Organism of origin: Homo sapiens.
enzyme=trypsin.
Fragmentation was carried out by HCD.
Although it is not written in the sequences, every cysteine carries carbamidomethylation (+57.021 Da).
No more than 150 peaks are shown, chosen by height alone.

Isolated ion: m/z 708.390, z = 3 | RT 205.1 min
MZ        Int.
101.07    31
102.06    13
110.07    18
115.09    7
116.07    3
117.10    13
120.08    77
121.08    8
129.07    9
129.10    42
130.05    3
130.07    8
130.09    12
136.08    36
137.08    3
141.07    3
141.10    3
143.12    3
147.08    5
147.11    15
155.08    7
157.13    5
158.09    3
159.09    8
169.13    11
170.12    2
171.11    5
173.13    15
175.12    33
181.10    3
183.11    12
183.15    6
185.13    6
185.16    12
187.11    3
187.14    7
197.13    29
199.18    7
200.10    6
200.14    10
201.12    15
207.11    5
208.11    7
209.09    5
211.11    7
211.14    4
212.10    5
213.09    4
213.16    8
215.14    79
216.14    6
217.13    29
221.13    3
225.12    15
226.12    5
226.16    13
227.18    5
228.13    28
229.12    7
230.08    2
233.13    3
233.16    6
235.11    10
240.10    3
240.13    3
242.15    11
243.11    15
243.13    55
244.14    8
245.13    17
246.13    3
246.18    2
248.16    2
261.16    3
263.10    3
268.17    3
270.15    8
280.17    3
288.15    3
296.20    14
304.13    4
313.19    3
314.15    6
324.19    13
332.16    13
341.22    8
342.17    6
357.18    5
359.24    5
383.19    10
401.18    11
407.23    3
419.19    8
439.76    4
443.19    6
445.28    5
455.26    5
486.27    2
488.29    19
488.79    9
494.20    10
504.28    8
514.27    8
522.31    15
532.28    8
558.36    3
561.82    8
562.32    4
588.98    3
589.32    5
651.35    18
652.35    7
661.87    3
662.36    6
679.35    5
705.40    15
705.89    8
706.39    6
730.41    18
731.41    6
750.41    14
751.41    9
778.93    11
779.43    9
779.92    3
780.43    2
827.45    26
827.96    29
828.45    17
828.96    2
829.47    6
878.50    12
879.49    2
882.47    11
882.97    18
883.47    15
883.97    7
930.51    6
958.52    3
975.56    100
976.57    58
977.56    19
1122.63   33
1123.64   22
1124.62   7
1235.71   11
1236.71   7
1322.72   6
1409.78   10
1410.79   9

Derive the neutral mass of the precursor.
2122.148 Da, from (m/z − 1.00728) × 3.

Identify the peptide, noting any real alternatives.
ELVQPFSSLFPKVEYIAR
Confidence in the match: high
Alternative assignments: n/a

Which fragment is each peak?
101.07 imm Q, 102.06 a1+, 120.08 imm F, 121.08 imm F isotope, 136.08 imm Y, 137.08 imm Y isotope, 157.13 int(IA-CO), 158.09 y1-NH3+, 173.13 int(SL-CO), 175.12 y1+, 183.11 int(SL-H2O), 185.13 int(IA), 185.16 int(LV-CO), 200.14 int(VQ-CO), 201.12 int(SL), 207.11 int(FS-CO), 211.11 int(VE-H2O), 213.16 int(LV), 215.14 a2+, 216.14 a2+ isotope, 217.13 int(PF-CO), 225.12 b2-H2O+, 226.12 int(QP), 226.16 int(PK), 228.13 int(VQ), 229.12 int(VE), 233.16 int(LF-CO), 235.11 int(FS), 243.13 b2+, 244.14 b2+ isotope, 245.13 int(PF), 246.13 int(PF) isotope, 261.16 int(LF), 270.15 int(SSL-H2O), 288.15 int(SSL), 314.15 int(PFS-H2O), 324.19 b3-H2O+, 332.16 int(PFS), 341.22 int(LVQ), 359.24 y3+, 419.19 int(PFSS), 439.76 y7++, 488.29 y8++, 488.79 y8++ isotope, 522.31 y4+, 532.28 int(PFSSL), 561.82 y9++, 562.32 y9++ isotope, 651.35 y5+, 652.35 y5+ isotope, 661.87 y11++, 705.40 y12++, 705.89 y12++ isotope, 706.39 y12++ 2nd isotope, 730.41 int(PKVEYI), 731.41 int(PKVEYI) isotope, 750.41 y6+, 751.41 y6+ isotope, 778.93 y13++, 779.43 y13++ isotope, 827.45 y14++, 827.96 y14++ isotope, 828.45 y14++ 2nd isotope, 828.96 y14++ 3rd isotope, 878.50 y7+, 882.47 y15-H2O++, 882.97 b15++, 883.47 b15++ isotope, 883.97 b15++ 2nd isotope, 930.51 b16-H2O++, 958.52 y8-NH3+, 975.56 y8+, 976.57 y8+ isotope, 977.56 y8+ 2nd isotope, 1122.63 y9+, 1123.64 y9+ isotope, 1235.71 y10+, 1236.71 y10+ isotope, 1409.78 y12+, 1410.79 y12+ isotope

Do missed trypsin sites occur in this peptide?
Yes, 1: after K12.

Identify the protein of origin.
Dipeptidyl peptidase 9 (DPP9, Q86TI2), residues 337 to 354.